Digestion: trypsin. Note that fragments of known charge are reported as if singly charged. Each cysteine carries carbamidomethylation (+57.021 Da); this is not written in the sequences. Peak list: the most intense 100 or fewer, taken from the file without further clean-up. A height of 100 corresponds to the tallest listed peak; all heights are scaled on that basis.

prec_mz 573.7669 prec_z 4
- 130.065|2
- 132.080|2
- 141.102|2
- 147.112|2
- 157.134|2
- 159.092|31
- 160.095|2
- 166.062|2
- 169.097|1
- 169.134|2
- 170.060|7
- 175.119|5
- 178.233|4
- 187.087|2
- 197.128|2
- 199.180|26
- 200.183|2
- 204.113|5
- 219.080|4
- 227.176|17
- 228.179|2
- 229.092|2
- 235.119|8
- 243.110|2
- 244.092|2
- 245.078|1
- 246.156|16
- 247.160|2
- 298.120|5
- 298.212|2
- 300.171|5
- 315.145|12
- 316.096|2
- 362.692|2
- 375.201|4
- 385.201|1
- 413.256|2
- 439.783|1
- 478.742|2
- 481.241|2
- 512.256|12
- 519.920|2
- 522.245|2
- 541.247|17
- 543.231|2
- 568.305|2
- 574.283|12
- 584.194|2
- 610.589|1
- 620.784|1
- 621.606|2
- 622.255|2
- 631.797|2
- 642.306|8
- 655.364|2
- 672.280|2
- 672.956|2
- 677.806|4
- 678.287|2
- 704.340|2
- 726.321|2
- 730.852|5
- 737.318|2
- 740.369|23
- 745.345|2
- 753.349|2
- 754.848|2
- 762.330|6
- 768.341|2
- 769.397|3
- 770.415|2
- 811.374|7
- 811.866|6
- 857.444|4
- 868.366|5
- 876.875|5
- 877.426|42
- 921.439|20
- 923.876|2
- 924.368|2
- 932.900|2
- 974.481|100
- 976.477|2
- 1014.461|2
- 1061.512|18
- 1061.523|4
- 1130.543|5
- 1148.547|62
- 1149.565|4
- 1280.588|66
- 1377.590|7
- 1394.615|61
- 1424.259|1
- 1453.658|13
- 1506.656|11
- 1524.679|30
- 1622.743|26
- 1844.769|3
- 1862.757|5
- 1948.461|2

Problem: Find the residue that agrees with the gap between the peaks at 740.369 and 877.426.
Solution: Gap: 137.057 | Match: histidine (H) | Residue mass: 137.059

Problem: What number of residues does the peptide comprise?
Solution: Residue count: 19.

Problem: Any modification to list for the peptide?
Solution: None.

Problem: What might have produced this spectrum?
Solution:
#1 ILWQNNEDMSSPHVEHEAR (confident, 99%)

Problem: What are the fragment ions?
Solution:
  159.09 Imm-W
  160.10 Imm-W iso1
  175.12 y1+
  199.18 a2+
  200.18 a2+ iso1
  219.08 internal MS
  227.18 b2+
  228.18 b2+ iso1
  229.09 internal NN
  235.12 internal PH
  243.11 internal QN
  244.09 internal NE
  245.08 internal ED
  246.16 y2+
  247.16 y2+ iso1
  300.17 internal LW
  315.15 internal WQ
  375.20 y3+
  413.26 b3+
  478.74 y8-H2O++
  512.26 y4+
  543.23 internal WQNN
  655.36 b5+
  740.37 y6+
  762.33 y13++
  768.34 b13-NH3++
  769.40 b6+
  877.43 y7+
  974.48 y8+
  1061.51 y9+
  1130.54 y10-H2O+
  1148.55 y10+
  1377.59 y12-NH3+
  1394.62 y12+

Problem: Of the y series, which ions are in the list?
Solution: y1, y2, y3, y4, y6, y7, y8, y9, y10, y12 and y13.

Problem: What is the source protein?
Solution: Probable cGMP 3',5'-cyclic phosphodiesterase subunit delta (LOC113507670, A0A7E5X1M8, Trichoplusia ni), residues 37 to 55.

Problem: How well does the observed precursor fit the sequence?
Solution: Calc. m/z 573.7670, error -0.2 ppm.